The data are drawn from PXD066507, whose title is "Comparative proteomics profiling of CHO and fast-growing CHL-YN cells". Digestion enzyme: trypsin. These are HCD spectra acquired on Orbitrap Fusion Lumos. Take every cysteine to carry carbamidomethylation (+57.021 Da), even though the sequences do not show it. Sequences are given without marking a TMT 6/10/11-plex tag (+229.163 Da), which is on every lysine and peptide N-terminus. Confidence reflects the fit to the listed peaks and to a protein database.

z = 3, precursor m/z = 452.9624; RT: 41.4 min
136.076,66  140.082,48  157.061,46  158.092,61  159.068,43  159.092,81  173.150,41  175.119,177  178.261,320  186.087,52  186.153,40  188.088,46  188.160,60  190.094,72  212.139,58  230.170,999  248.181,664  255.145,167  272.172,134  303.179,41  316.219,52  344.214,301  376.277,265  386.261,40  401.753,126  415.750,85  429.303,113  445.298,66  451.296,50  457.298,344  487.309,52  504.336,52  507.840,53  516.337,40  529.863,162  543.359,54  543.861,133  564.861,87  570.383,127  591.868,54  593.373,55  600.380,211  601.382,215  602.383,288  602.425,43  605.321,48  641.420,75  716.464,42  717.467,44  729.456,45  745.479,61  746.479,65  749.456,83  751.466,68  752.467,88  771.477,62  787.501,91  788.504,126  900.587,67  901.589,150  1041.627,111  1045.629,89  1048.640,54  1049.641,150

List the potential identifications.
NILASKPR - confident

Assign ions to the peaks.
158.092 = y1-NH3+, 175.119 = y1+, 230.170 = cleaved tag, 255.145 = y2-NH3+, 272.172 = y2+, 316.219 = a1+, 344.214 = b1+, 429.303 = a2+, 457.298 = b2+, 516.337 = int. ASK, 543.359 = b6++, 570.383 = b3+, 641.420 = b4+, 716.464 = y4+, 787.501 = y5+, 900.587 = y6+

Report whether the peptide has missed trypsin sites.
No missed sites.

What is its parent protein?
Anti-silencing function 1B histone chaperone (Asf1b, G3HD13), residues 138 to 145; the same sequence is also encoded elsewhere (other genes: 1).

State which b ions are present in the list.
b1, b2, b3, b4 and b6.

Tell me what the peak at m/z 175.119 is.
The ion y1+ gives the peak at m/z 175.119; it corresponds to the last residue (R), charge 1+.